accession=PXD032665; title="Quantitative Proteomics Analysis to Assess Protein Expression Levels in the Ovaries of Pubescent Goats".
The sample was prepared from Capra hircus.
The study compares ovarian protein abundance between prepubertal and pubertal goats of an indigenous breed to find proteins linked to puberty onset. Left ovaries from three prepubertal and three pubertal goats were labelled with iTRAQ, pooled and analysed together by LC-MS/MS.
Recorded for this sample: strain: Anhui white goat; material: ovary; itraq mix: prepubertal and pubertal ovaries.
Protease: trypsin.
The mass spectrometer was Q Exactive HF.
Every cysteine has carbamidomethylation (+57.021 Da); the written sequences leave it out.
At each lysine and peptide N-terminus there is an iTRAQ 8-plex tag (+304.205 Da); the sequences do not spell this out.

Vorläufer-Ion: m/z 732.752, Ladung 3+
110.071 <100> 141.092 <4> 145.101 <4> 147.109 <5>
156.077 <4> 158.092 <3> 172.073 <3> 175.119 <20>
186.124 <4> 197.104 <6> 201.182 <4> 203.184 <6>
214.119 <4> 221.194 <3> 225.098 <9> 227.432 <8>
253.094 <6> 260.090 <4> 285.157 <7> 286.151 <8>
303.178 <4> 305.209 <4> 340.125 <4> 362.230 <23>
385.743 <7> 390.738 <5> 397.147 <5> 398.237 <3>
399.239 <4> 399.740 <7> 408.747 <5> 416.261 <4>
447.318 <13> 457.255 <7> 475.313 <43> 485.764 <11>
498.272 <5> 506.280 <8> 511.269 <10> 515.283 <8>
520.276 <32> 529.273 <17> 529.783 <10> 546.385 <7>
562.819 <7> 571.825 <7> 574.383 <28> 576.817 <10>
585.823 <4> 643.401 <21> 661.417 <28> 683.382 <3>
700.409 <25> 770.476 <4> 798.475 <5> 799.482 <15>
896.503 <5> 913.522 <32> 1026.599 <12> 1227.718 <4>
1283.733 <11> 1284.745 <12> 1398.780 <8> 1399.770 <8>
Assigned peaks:
* 110.071 = immonium H
* 158.092 = y1-NH3
* 172.073 = GN internal
* 175.119 = y1
* 186.124 = NV-CO internal
* 197.104 = SH-CO internal
* 214.119 = NV internal
* 225.098 = SH internal
* 253.094 = HN(+0.98) internal
* 285.157 = GNL internal
* 286.151 = y2-NH3
* 303.178 = y2
* 340.125 = SHN(+0.98) internal
* 362.230 = b1
* 390.738 = b5-H2O^2
* 397.147 = SHN(+0.98)G internal
* 398.237 = GNLL internal
* 399.239 = y3-NH3
* 399.740 = b5^2
* 416.261 = y3
* 447.318 = a2
* 457.255 = b6^2
* 475.313 = b2
* 485.764 = b7^2
* 520.276 = b8-H2O^2
* 529.273 = b8^2
* 546.385 = a3
* 574.383 = b3
* 576.817 = b9-H2O^2
* 585.823 = b9^2
* 643.401 = y5
* 661.417 = b4
* 683.382 = y6-NH3
* 700.409 = y6
* 770.476 = a5
* 798.475 = b5
* 799.482 = y7
* 896.503 = y8-NH3
* 913.522 = b6
* 1026.599 = y9
* 1283.733 = b10
* 1284.745 = b10 iso1
* 1398.780 = y13
Possible peptides:
* GLVSHN(+0.98)GSLINVGNLLQR, 0.95
Mods: deamidation on N6; Explained intensity: 83%; Bond coverage: 16 of 17; Neutral mass: 2195.234 Da